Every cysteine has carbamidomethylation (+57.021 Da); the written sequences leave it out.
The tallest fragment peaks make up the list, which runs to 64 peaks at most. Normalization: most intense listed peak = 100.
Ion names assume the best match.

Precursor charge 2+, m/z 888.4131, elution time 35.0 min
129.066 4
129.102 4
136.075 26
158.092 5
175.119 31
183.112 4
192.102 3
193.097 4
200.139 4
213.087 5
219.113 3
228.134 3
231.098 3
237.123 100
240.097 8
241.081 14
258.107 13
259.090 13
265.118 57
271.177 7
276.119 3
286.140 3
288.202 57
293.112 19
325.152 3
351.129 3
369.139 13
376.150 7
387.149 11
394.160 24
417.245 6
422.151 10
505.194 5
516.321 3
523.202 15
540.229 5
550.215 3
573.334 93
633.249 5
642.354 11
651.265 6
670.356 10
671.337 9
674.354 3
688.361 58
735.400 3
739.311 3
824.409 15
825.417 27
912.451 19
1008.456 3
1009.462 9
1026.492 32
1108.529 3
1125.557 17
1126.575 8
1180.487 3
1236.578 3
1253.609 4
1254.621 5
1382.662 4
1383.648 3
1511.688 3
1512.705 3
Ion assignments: 136.075 is imm. Y, 158.092 is y1-NH3, 175.119 is y1, 200.139 is int(QV-CO), 228.134 is int(QV), 231.098 is int(EE-CO), 237.123 is a2, 240.097 is int(EQ-H2O), 241.081 is int(EE-H2O), 258.107 is int(EQ), 259.090 is int(EE), 265.118 is b2, 271.177 is y2-NH3, 286.140 is int(GVE), 288.202 is y2, 293.112 is int(YE), 369.139 is int(EEQ-H2O), 376.150 is b3-H2O, 387.149 is int(EEQ), 394.160 is b3, 417.245 is y3, 422.151 is int(YEE), 505.194 is b4-H2O, 523.202 is b4, 550.215 is int(YEEQ), 573.334 is y5, 633.249 is b5-H2O, 651.265 is b5, 670.356 is y6-H2O, 671.337 is y6-NH3, 688.361 is y6, 825.417 is y7, 912.451 is y8, 1009.462 is y9-NH3, 1026.492 is y9, 1108.529 is y10-NH3, 1125.557 is y10, 1382.662 is y12
Putative peptide: TYEEQVNSHN(+0.98)GVEIR, very strong
Mods: deamidation on N10
Chemical formula: C74H114N22O29
Intensity explained: 87%
Bond coverage: 12 of 14
Organism: Proteus mirabilis
Neutral mass: 1774.812 Da

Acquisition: Species listed for the study: Candida albicans and Proteus mirabilis HI4320. Experimental condition: strain: HI4320; medium: KBM cell culture medium; treatment: none (unconditioned medium); time: 5 h. The peptides come from proteins digested with trypsin. MS instrument: Q Exactive HF.